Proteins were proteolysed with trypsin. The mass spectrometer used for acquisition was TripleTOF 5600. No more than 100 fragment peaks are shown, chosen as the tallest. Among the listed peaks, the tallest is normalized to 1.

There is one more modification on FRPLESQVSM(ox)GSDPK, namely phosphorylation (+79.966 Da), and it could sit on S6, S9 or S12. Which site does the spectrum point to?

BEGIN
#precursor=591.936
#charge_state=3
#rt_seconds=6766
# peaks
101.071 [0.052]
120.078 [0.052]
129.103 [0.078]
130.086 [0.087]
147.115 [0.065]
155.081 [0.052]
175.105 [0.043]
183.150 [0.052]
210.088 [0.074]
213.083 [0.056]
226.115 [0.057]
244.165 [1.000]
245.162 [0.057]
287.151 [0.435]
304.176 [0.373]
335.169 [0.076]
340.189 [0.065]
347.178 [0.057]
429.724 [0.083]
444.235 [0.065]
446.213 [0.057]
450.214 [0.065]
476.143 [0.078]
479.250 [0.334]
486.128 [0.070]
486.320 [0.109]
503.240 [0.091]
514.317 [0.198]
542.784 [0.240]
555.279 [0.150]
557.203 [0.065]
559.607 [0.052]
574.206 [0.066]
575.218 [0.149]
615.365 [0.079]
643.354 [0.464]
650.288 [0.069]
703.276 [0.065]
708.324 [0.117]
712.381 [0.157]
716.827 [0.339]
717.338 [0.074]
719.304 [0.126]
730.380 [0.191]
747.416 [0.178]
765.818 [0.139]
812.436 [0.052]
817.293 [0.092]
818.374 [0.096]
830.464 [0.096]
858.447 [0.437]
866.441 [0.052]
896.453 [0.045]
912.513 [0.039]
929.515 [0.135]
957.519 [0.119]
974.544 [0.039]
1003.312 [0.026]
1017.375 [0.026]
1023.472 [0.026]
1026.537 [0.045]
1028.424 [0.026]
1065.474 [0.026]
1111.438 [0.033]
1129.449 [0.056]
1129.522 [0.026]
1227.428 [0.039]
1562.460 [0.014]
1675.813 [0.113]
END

When tested against b6 at 730.380, b7 at 858.447 and b8 at 957.519, the placement at S9 holds and the placement at S6 does not. Agreement with y5 at 503.240 and y6 at 650.288 is found for S9 but not for S12. Site: S9. Peptide: FRPLESQVS(ph)M(ox)GSDPK.

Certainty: 95%
Peak assignments:
- y1, 147.115
- y2, 244.165
- y5, 503.240
- y6, 650.288
- y7, 817.293
- b2, 304.176
- b4, 514.317
- b5, 643.354
- b6, 730.380
- b7, 858.447
- b7(2+), 429.724
- b8, 957.519
- b13(2+), 765.818
- y1-H2O, 129.103
- y1-NH3, 130.086
- y7-H3PO4, 719.304
- y8-H3PO4, 818.374
- b2-NH3, 287.151
- b6-H2O, 712.381
- b9-H3PO4, 1026.537
- b13-H3PO4(2+), 716.827
- a4, 486.320
- a5, 615.365
- a8, 929.515
- internal PLE, 340.189
- internal PLESQ, 555.279
- Imm-Q, 101.071
- Imm-F, 120.078